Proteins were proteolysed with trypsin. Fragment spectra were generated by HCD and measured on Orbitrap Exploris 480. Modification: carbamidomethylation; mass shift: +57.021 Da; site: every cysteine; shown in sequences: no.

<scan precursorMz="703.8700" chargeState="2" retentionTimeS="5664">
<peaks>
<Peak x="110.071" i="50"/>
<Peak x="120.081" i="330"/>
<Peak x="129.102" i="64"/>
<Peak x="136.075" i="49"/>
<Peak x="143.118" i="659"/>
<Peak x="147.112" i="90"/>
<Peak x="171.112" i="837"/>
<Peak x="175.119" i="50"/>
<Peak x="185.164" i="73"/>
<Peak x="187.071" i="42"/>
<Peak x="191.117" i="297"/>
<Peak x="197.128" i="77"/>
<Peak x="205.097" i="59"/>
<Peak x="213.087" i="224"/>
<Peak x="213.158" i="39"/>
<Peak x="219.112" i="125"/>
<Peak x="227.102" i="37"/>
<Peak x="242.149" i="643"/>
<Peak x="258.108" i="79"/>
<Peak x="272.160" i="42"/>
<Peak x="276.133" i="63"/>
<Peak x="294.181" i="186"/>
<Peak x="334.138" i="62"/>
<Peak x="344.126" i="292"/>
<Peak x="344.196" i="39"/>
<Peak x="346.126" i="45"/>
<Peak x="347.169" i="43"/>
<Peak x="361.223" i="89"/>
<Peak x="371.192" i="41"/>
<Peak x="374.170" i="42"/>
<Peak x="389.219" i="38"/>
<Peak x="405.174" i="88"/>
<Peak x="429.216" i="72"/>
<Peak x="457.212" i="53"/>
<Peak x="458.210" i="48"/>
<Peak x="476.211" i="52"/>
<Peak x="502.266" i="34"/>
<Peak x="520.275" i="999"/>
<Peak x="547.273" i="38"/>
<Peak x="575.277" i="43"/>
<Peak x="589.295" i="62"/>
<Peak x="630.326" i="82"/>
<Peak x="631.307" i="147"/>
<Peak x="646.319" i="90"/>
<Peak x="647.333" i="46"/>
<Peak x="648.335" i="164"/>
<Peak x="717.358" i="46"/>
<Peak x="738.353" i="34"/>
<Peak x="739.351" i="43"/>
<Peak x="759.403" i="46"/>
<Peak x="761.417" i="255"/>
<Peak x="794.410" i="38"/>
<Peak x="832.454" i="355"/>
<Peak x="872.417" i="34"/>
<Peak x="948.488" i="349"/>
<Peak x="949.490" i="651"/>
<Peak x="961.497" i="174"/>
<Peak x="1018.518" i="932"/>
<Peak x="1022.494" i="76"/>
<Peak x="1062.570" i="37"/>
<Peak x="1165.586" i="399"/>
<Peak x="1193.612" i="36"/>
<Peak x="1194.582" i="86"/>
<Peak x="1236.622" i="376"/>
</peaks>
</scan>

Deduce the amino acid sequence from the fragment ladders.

Given a precursor m/z of 703.8700 and a charge of 2+, the neutral mass equals 1405.725 Da.

With water plus a proton (19.018) as the starting point, the y ladder from the C-terminus reads:
y1 147.112: +128.094 = K
y2 294.181: +147.069 = F
y4 520.275: +226.094 = tentatively E + P, order unknown
y5 648.335: +128.060 = Q
y6 761.417: +113.082 = L/I
y7 832.454: +71.037 = A
y8 961.497: +129.043 = E
y9 1018.518: +57.021 = G
y10 1165.586: +147.068 = F
y11 1236.622: +71.036 = A
From the last y ion to the whole peptide (MH+): 170.11 = tentatively A + V, or G + L/I, order unknown

b series, N-terminal residue first, counted from a proton (1.007):
b2 171.112: +170.105 = tentatively A + V, or G + L/I, order unknown
b3 242.149: +71.037 = A
b4 389.219: +147.070 = F
b6 575.277: +186.058 = tentatively A + D, or E + G, order unknown
b7 646.319: +71.042 = A
b8 759.403: +113.084 = L/I

Partial sequence: {170.105}AFGEALQ{226.094}FK. Leu and Ile weigh the same, so both are written L.

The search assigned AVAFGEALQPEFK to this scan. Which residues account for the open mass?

170.105 = AV (calculated 170.106)
226.094 = PE (calculated 226.095)
Calculated mass 1405.724 Da; observed 1405.725 Da.

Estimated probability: 0.99
Assigned peaks: 147.112 is y1+, 294.181 is y2+, 520.275 is y4+, 648.335 is y5+, 761.417 is y6+, 832.454 is y7+, 961.497 is y8+, 1018.518 is y9+, 1165.586 is y10+, 1236.622 is y11+, 171.112 is b2+, 242.149 is b3+, 389.219 is b4+, 575.277 is b6+, 646.319 is b7+, 759.403 is b8+, 129.102 is y1-H2O+, 502.266 is y4-H2O+, 630.326 is y5-H2O+, 631.307 is y5-NH3+, 143.118 is a2+, 361.223 is a4+, 187.071 is int GE, 191.117 is int AF-CO, 205.097 is int FG, 219.112 is int AF, 227.102 is int PE, 258.108 is int GEA, 276.133 is int AFG, 334.138 is int FGE, 371.192 is int GEAL, 374.170 is int PEF, 405.174 is int AFGE, 120.081 is imm(F)